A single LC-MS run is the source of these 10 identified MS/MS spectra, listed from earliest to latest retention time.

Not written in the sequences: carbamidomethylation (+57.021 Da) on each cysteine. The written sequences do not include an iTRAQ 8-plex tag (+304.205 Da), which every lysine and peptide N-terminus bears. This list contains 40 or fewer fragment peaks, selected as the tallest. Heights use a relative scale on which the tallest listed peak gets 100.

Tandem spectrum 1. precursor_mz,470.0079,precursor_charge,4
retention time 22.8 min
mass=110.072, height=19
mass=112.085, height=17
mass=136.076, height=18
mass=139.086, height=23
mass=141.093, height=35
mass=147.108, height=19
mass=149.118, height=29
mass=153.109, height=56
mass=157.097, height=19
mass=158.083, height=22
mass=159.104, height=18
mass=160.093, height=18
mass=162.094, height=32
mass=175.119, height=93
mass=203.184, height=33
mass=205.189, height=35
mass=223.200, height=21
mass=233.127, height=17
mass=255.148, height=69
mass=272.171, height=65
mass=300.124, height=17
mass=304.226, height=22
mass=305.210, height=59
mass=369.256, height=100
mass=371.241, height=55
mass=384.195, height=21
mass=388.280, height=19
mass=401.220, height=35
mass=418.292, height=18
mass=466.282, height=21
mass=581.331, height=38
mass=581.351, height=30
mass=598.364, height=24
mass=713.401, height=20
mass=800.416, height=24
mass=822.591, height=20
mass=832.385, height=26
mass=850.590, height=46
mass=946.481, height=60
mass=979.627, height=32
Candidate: LIERDPYERPER
Estimated confidence: 0.90
Annotation:
mass=110.072, height=19 <?>
mass=112.085, height=17 <?>
mass=136.076, height=18 <imm Y>
mass=139.086, height=23 <?>
mass=141.093, height=35 <?>
mass=147.108, height=19 <?>
mass=149.118, height=29 <?>
mass=153.109, height=56 <?>
mass=157.097, height=19 <?>
mass=158.083, height=22 <?>
mass=159.104, height=18 <?>
mass=160.093, height=18 <?>
mass=162.094, height=32 <?>
mass=175.119, height=93 <y_1>
mass=203.184, height=33 <?>
mass=205.189, height=35 <?>
mass=223.200, height=21 <?>
mass=233.127, height=17 <?>
mass=255.148, height=69 <?>
mass=272.171, height=65 <?>
mass=300.124, height=17 <?>
mass=304.226, height=22 <?>
mass=305.210, height=59 <?>
mass=369.256, height=100 <?>
mass=371.241, height=55 <?>
mass=384.195, height=21 <?>
mass=388.280, height=19 <?>
mass=401.220, height=35 <y_3>
mass=418.292, height=18 <b_1>
mass=466.282, height=21 <b_5²⁺>
mass=581.331, height=38 <?>
mass=581.351, height=30 <?>
mass=598.364, height=24 <?>
mass=713.401, height=20 <?>
mass=800.416, height=24 <?>
mass=822.591, height=20 <?>
mass=832.385, height=26 <y_6-NH3>
mass=850.590, height=46 <?>
mass=946.481, height=60 <y_7>
mass=979.627, height=32 <?>

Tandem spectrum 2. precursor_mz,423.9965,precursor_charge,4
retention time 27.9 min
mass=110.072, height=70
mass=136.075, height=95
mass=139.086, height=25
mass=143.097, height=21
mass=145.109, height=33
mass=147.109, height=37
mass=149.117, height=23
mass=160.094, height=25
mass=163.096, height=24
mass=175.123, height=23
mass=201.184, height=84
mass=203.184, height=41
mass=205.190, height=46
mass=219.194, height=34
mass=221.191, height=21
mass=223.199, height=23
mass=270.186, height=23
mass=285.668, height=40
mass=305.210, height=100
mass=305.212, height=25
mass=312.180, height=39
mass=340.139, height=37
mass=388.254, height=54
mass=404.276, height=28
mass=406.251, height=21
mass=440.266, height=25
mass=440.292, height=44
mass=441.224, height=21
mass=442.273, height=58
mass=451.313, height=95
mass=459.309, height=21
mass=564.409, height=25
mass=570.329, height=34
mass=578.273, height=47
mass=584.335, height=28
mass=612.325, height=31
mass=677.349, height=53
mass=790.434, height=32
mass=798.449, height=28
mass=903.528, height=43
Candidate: TVEGVLIVHEHR
Estimated confidence: 0.90
Annotation:
mass=110.072, height=70 <imm H>
mass=136.075, height=95 <?>
mass=139.086, height=25 <?>
mass=143.097, height=21 <?>
mass=145.109, height=33 <?>
mass=147.109, height=37 <?>
mass=149.117, height=23 <?>
mass=160.094, height=25 <?>
mass=163.096, height=24 <?>
mass=175.123, height=23 <?>
mass=201.184, height=84 <?>
mass=203.184, height=41 <?>
mass=205.190, height=46 <?>
mass=219.194, height=34 <?>
mass=221.191, height=21 <?>
mass=223.199, height=23 <?>
mass=270.186, height=23 <?>
mass=285.668, height=40 <?>
mass=305.210, height=100 <?>
mass=305.212, height=25 <tag ion>
mass=312.180, height=39 <y_2>
mass=340.139, height=37 <?>
mass=388.254, height=54 <?>
mass=404.276, height=28 <?>
mass=406.251, height=21 <?>
mass=440.266, height=25 <?>
mass=440.292, height=44 <?>
mass=441.224, height=21 <y_3>
mass=442.273, height=58 <?>
mass=451.313, height=95 <?>
mass=459.309, height=21 <?>
mass=564.409, height=25 <?>
mass=570.329, height=34 <?>
mass=578.273, height=47 <y_4>
mass=584.335, height=28 <?>
mass=612.325, height=31 <?>
mass=677.349, height=53 <y_5>
mass=790.434, height=32 <y_6>
mass=798.449, height=28 <?>
mass=903.528, height=43 <b_6>

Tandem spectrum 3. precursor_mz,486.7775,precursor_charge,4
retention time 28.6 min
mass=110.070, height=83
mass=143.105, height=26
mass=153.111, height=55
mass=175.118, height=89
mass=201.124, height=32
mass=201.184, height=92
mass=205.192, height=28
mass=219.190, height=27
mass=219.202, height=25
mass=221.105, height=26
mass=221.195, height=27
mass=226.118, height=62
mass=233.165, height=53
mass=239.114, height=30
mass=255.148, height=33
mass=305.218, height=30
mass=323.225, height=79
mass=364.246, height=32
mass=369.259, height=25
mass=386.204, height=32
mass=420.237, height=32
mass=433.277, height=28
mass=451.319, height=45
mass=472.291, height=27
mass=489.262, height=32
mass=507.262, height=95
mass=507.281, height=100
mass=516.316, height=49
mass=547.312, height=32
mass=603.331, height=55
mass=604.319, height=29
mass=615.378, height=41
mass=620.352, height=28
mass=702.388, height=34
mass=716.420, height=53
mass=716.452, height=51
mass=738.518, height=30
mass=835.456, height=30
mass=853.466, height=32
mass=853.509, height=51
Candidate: FLSDPQVHTVLVER
Estimated confidence: 0.90
Annotation:
mass=110.070, height=83 <imm H>
mass=143.105, height=26 <?>
mass=153.111, height=55 <?>
mass=175.118, height=89 <y_1>
mass=201.124, height=32 <?>
mass=201.184, height=92 <?>
mass=205.192, height=28 <?>
mass=219.190, height=27 <?>
mass=219.202, height=25 <?>
mass=221.105, height=26 <?>
mass=221.195, height=27 <?>
mass=226.118, height=62 <?>
mass=233.165, height=53 <?>
mass=239.114, height=30 <?>
mass=255.148, height=33 <?>
mass=305.218, height=30 <?>
mass=323.225, height=79 <?>
mass=364.246, height=32 <?>
mass=369.259, height=25 <?>
mass=386.204, height=32 <y_3-NH3>
mass=420.237, height=32 <?>
mass=433.277, height=28 <?>
mass=451.319, height=45 <?>
mass=472.291, height=27 <?>
mass=489.262, height=32 <?>
mass=507.262, height=95 <?>
mass=507.281, height=100 <?>
mass=516.316, height=49 <y_4>
mass=547.312, height=32 <?>
mass=603.331, height=55 <?>
mass=604.319, height=29 <?>
mass=615.378, height=41 <y_5>
mass=620.352, height=28 <?>
mass=702.388, height=34 <?>
mass=716.420, height=53 <y_6>
mass=716.452, height=51 <?>
mass=738.518, height=30 <?>
mass=835.456, height=30 <?>
mass=853.466, height=32 <?>
mass=853.509, height=51 <?>

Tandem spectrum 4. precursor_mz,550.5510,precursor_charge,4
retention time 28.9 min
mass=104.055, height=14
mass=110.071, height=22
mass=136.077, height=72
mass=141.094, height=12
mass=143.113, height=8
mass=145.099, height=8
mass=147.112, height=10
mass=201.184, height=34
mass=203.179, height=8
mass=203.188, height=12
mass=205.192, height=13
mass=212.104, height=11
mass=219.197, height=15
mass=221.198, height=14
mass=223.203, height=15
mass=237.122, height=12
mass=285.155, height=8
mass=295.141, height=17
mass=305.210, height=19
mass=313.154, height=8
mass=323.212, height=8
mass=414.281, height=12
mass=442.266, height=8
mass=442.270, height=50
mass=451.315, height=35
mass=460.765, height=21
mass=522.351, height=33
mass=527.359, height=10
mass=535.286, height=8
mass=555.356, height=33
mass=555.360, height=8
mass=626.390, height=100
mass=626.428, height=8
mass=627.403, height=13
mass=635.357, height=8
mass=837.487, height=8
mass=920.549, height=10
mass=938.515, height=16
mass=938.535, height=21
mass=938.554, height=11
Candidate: HLAPGGTMVTYGGMAK
Estimated confidence: 0.99
Annotation:
mass=104.055, height=14 <imm M>
mass=110.071, height=22 <imm H>
mass=136.077, height=72 <imm Y>
mass=141.094, height=12 <?>
mass=143.113, height=8 <?>
mass=145.099, height=8 <?>
mass=147.112, height=10 <?>
mass=201.184, height=34 <?>
mass=203.179, height=8 <?>
mass=203.188, height=12 <?>
mass=205.192, height=13 <?>
mass=212.104, height=11 <internal-PGG>
mass=219.197, height=15 <?>
mass=221.198, height=14 <?>
mass=223.203, height=15 <?>
mass=237.122, height=12 <?>
mass=285.155, height=8 <?>
mass=295.141, height=17 <?>
mass=305.210, height=19 <tag ion>
mass=313.154, height=8 <?>
mass=323.212, height=8 <?>
mass=414.281, height=12 <a_1>
mass=442.266, height=8 <?>
mass=442.270, height=50 <b_1>
mass=451.315, height=35 <y_1>
mass=460.765, height=21 <b_7-H2O²⁺>
mass=522.351, height=33 <y_2>
mass=527.359, height=10 <a_2>
mass=535.286, height=8 <b_8²⁺>
mass=555.356, height=33 <b_2>
mass=555.360, height=8 <?>
mass=626.390, height=100 <b_3>
mass=626.428, height=8 <?>
mass=627.403, height=13 <?>
mass=635.357, height=8 <b_10²⁺>
mass=837.487, height=8 <b_6>
mass=920.549, height=10 <?>
mass=938.515, height=16 <?>
mass=938.535, height=21 <b_7>
mass=938.554, height=11 <?>

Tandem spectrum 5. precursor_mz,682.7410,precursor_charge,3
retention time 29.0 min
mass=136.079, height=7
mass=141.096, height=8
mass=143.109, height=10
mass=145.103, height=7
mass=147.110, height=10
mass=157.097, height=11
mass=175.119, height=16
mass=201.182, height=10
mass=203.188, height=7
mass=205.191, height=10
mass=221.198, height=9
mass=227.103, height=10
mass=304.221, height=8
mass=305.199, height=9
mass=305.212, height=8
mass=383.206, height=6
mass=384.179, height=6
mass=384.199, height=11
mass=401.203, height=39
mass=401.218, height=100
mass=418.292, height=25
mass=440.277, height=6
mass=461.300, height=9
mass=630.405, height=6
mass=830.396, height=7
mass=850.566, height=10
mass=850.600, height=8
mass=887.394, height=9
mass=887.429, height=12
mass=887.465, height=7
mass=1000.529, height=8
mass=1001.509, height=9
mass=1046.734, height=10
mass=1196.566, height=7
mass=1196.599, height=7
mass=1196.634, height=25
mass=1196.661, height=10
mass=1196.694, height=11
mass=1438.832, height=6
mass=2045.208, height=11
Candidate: LKPVIGVNTDPER
Estimated confidence: 0.99
Annotation:
mass=136.079, height=7 <?>
mass=141.096, height=8 <?>
mass=143.109, height=10 <?>
mass=145.103, height=7 <?>
mass=147.110, height=10 <?>
mass=157.097, height=11 <internal-GV>
mass=175.119, height=16 <y_1>
mass=201.182, height=10 <?>
mass=203.188, height=7 <?>
mass=205.191, height=10 <?>
mass=221.198, height=9 <?>
mass=227.103, height=10 <internal-PE>
mass=304.221, height=8 <?>
mass=305.199, height=9 <?>
mass=305.212, height=8 <tag ion>
mass=383.206, height=6 <y_3-H2O>
mass=384.179, height=6 <?>
mass=384.199, height=11 <?>
mass=401.203, height=39 <?>
mass=401.218, height=100 <y_3>
mass=418.292, height=25 <b_1>
mass=440.277, height=6 <?>
mass=461.300, height=9 <?>
mass=630.405, height=6 <?>
mass=830.396, height=7 <y_7>
mass=850.566, height=10 <?>
mass=850.600, height=8 <b_2>
mass=887.394, height=9 <?>
mass=887.429, height=12 <y_8>
mass=887.465, height=7 <?>
mass=1000.529, height=8 <?>
mass=1001.509, height=9 <?>
mass=1046.734, height=10 <b_4>
mass=1196.566, height=7 <?>
mass=1196.599, height=7 <?>
mass=1196.634, height=25 <y_11>
mass=1196.661, height=10 <?>
mass=1196.694, height=11 <?>
mass=1438.832, height=6 <?>
mass=2045.208, height=11 <?>

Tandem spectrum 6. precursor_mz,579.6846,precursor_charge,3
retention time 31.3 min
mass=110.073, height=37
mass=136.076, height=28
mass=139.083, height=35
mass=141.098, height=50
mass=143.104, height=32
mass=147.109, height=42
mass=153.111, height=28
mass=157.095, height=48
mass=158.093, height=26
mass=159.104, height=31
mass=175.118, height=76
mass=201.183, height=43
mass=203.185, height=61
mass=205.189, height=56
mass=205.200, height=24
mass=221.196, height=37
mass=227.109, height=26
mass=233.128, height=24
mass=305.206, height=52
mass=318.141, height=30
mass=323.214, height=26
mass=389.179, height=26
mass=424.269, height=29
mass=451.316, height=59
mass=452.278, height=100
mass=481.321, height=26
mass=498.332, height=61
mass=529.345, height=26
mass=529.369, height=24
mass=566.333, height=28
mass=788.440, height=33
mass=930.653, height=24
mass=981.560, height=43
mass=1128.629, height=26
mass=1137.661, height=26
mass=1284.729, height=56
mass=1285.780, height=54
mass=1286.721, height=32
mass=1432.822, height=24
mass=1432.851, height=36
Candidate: FPEEKPLLR
Estimated confidence: 0.99
Annotation:
mass=110.073, height=37 <?>
mass=136.076, height=28 <?>
mass=139.083, height=35 <?>
mass=141.098, height=50 <?>
mass=143.104, height=32 <?>
mass=147.109, height=42 <?>
mass=153.111, height=28 <?>
mass=157.095, height=48 <?>
mass=158.093, height=26 <y_1-NH3>
mass=159.104, height=31 <?>
mass=175.118, height=76 <y_1>
mass=201.183, height=43 <?>
mass=203.185, height=61 <?>
mass=205.189, height=56 <?>
mass=205.200, height=24 <?>
mass=221.196, height=37 <?>
mass=227.109, height=26 <?>
mass=233.128, height=24 <?>
mass=305.206, height=52 <?>
mass=318.141, height=30 <?>
mass=323.214, height=26 <?>
mass=389.179, height=26 <?>
mass=424.269, height=29 <?>
mass=451.316, height=59 <?>
mass=452.278, height=100 <b_1>
mass=481.321, height=26 <y_4-NH3>
mass=498.332, height=61 <y_4>
mass=529.345, height=26 <?>
mass=529.369, height=24 <?>
mass=566.333, height=28 <?>
mass=788.440, height=33 <internal-PEEK>
mass=930.653, height=24 <y_5>
mass=981.560, height=43 <?>
mass=1128.629, height=26 <?>
mass=1137.661, height=26 <?>
mass=1284.729, height=56 <?>
mass=1285.780, height=54 <y_8>
mass=1286.721, height=32 <?>
mass=1432.822, height=24 <b_7-NH3>
mass=1432.851, height=36 <?>

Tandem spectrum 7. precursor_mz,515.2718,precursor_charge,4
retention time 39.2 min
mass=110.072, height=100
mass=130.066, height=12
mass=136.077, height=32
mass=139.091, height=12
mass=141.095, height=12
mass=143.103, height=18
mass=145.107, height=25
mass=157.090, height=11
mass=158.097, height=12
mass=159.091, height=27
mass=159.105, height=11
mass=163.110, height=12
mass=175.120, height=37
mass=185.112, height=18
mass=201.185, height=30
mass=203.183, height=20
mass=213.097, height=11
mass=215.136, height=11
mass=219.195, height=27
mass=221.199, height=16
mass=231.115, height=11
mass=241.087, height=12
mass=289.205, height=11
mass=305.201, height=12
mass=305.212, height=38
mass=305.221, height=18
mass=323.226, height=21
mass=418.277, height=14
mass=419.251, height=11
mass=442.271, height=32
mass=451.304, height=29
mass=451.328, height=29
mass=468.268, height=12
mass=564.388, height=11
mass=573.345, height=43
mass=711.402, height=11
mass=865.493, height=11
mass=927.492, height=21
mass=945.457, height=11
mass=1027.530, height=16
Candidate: HLEEAFTSEHWLVR
Estimated confidence: 0.90
Annotation:
mass=110.072, height=100 <imm H>
mass=130.066, height=12 <?>
mass=136.077, height=32 <?>
mass=139.091, height=12 <?>
mass=141.095, height=12 <?>
mass=143.103, height=18 <?>
mass=145.107, height=25 <?>
mass=157.090, height=11 <?>
mass=158.097, height=12 <?>
mass=159.091, height=27 <imm W>
mass=159.105, height=11 <?>
mass=163.110, height=12 <?>
mass=175.120, height=37 <y_1>
mass=185.112, height=18 <?>
mass=201.185, height=30 <?>
mass=203.183, height=20 <?>
mass=213.097, height=11 <?>
mass=215.136, height=11 <?>
mass=219.195, height=27 <?>
mass=221.199, height=16 <?>
mass=231.115, height=11 <?>
mass=241.087, height=12 <?>
mass=289.205, height=11 <?>
mass=305.201, height=12 <?>
mass=305.212, height=38 <tag ion>
mass=305.221, height=18 <?>
mass=323.226, height=21 <?>
mass=418.277, height=14 <?>
mass=419.251, height=11 <?>
mass=442.271, height=32 <b_1>
mass=451.304, height=29 <?>
mass=451.328, height=29 <?>
mass=468.268, height=12 <?>
mass=564.388, height=11 <?>
mass=573.345, height=43 <y_4>
mass=711.402, height=11 <?>
mass=865.493, height=11 <?>
mass=927.492, height=21 <?>
mass=945.457, height=11 <?>
mass=1027.530, height=16 <y_8>

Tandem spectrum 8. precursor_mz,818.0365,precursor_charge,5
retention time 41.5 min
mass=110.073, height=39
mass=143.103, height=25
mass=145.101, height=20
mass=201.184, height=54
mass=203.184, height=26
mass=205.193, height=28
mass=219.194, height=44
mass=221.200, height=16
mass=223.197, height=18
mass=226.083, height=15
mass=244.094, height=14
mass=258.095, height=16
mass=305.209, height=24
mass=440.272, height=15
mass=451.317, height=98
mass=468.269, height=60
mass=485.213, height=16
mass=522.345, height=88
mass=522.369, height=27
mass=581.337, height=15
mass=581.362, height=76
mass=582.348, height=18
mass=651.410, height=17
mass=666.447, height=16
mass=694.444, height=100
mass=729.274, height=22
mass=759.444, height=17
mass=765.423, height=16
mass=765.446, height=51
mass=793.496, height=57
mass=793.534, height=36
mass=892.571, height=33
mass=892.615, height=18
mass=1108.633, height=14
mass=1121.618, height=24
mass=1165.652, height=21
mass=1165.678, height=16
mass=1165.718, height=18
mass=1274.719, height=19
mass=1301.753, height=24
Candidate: YLIVVTDGHPLEGYKEPCGGLEDAVNEAK
Estimated confidence: 0.90
Annotation:
mass=110.073, height=39 <imm H>
mass=143.103, height=25 <?>
mass=145.101, height=20 <?>
mass=201.184, height=54 <?>
mass=203.184, height=26 <?>
mass=205.193, height=28 <?>
mass=219.194, height=44 <?>
mass=221.200, height=16 <?>
mass=223.197, height=18 <?>
mass=226.083, height=15 <internal-NE-H2O>
mass=244.094, height=14 <internal-NE>
mass=258.095, height=16 <?>
mass=305.209, height=24 <?>
mass=440.272, height=15 <a_1>
mass=451.317, height=98 <y_1>
mass=468.269, height=60 <b_1>
mass=485.213, height=16 <?>
mass=522.345, height=88 <y_2>
mass=522.369, height=27 <?>
mass=581.337, height=15 <?>
mass=581.362, height=76 <b_2>
mass=582.348, height=18 <?>
mass=651.410, height=17 <y_3>
mass=666.447, height=16 <a_3>
mass=694.444, height=100 <b_3>
mass=729.274, height=22 <?>
mass=759.444, height=17 <?>
mass=765.423, height=16 <?>
mass=765.446, height=51 <y_4>
mass=793.496, height=57 <?>
mass=793.534, height=36 <?>
mass=892.571, height=33 <b_5>
mass=892.615, height=18 <?>
mass=1108.633, height=14 <b_7>
mass=1121.618, height=24 <?>
mass=1165.652, height=21 <?>
mass=1165.678, height=16 <b_8>
mass=1165.718, height=18 <?>
mass=1274.719, height=19 <?>
mass=1301.753, height=24 <?>

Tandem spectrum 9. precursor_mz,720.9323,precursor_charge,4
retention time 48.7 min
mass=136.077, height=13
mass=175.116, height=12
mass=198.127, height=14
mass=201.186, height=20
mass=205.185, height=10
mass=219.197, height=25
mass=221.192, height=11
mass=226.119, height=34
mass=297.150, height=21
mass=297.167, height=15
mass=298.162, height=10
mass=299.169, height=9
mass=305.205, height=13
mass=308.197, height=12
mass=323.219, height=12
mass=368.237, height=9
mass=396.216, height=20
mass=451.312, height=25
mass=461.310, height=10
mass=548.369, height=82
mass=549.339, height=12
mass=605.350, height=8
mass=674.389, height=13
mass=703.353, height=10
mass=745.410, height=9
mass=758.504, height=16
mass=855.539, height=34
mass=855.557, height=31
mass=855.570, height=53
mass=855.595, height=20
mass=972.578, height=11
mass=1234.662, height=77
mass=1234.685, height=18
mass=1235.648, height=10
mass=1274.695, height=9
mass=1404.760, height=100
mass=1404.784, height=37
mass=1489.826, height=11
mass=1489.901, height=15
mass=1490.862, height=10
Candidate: RPLEATFDLGIPQAVLPPLPK
Estimated confidence: 0.90
Annotation:
mass=136.077, height=13 <?>
mass=175.116, height=12 <?>
mass=198.127, height=14 <?>
mass=201.186, height=20 <?>
mass=205.185, height=10 <?>
mass=219.197, height=25 <?>
mass=221.192, height=11 <?>
mass=226.119, height=34 <?>
mass=297.150, height=21 <?>
mass=297.167, height=15 <?>
mass=298.162, height=10 <?>
mass=299.169, height=9 <internal-QAV>
mass=305.205, height=13 <?>
mass=308.197, height=12 <internal-LPP>
mass=323.219, height=12 <?>
mass=368.237, height=9 <?>
mass=396.216, height=20 <?>
mass=451.312, height=25 <y_1>
mass=461.310, height=10 <b_1>
mass=548.369, height=82 <y_2>
mass=549.339, height=12 <?>
mass=605.350, height=8 <?>
mass=674.389, height=13 <b_9²⁺>
mass=703.353, height=10 <?>
mass=745.410, height=9 <?>
mass=758.504, height=16 <y_4>
mass=855.539, height=34 <?>
mass=855.557, height=31 <y_5>
mass=855.570, height=53 <?>
mass=855.595, height=20 <?>
mass=972.578, height=11 <b_6>
mass=1234.662, height=77 <b_8>
mass=1234.685, height=18 <?>
mass=1235.648, height=10 <?>
mass=1274.695, height=9 <?>
mass=1404.760, height=100 <?>
mass=1404.784, height=37 <b_10>
mass=1489.826, height=11 <?>
mass=1489.901, height=15 <?>
mass=1490.862, height=10 <?>

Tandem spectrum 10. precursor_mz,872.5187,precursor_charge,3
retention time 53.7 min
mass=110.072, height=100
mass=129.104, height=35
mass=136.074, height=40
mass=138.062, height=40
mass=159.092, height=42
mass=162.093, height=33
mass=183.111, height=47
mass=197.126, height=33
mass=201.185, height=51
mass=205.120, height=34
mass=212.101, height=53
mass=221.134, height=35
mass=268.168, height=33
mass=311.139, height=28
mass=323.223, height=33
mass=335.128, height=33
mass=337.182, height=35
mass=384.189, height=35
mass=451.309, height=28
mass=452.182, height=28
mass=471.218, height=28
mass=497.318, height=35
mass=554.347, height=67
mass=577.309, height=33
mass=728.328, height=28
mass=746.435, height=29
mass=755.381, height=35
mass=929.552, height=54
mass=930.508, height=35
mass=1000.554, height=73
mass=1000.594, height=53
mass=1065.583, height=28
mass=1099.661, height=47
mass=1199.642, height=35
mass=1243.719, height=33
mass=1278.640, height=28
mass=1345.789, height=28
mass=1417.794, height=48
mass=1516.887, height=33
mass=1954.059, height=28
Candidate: LKQEYFVVAATLQDIIR
Estimated confidence: 0.90
Annotation:
mass=110.072, height=100 <?>
mass=129.104, height=35 <?>
mass=136.074, height=40 <imm Y>
mass=138.062, height=40 <?>
mass=159.092, height=42 <?>
mass=162.093, height=33 <?>
mass=183.111, height=47 <?>
mass=197.126, height=33 <?>
mass=201.185, height=51 <?>
mass=205.120, height=34 <?>
mass=212.101, height=53 <?>
mass=221.134, height=35 <?>
mass=268.168, height=33 <?>
mass=311.139, height=28 <?>
mass=323.223, height=33 <?>
mass=335.128, height=33 <?>
mass=337.182, height=35 <?>
mass=384.189, height=35 <?>
mass=451.309, height=28 <?>
mass=452.182, height=28 <?>
mass=471.218, height=28 <?>
mass=497.318, height=35 <?>
mass=554.347, height=67 <b_4²⁺>
mass=577.309, height=33 <?>
mass=728.328, height=28 <?>
mass=746.435, height=29 <?>
mass=755.381, height=35 <?>
mass=929.552, height=54 <y_8>
mass=930.508, height=35 <?>
mass=1000.554, height=73 <?>
mass=1000.594, height=53 <y_9>
mass=1065.583, height=28 <?>
mass=1099.661, height=47 <y_10>
mass=1199.642, height=35 <?>
mass=1243.719, height=33 <?>
mass=1278.640, height=28 <?>
mass=1345.789, height=28 <y_12>
mass=1417.794, height=48 <?>
mass=1516.887, height=33 <b_7>
mass=1954.059, height=28 <?>

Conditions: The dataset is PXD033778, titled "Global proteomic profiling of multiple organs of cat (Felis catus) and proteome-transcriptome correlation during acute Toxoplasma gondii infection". The sample was sourced from Felis catus. Sample conditions: time: 7 days post-infection. Proteins were cut into peptides with trypsin. What were the spectra measured on? TripleTOF 5600.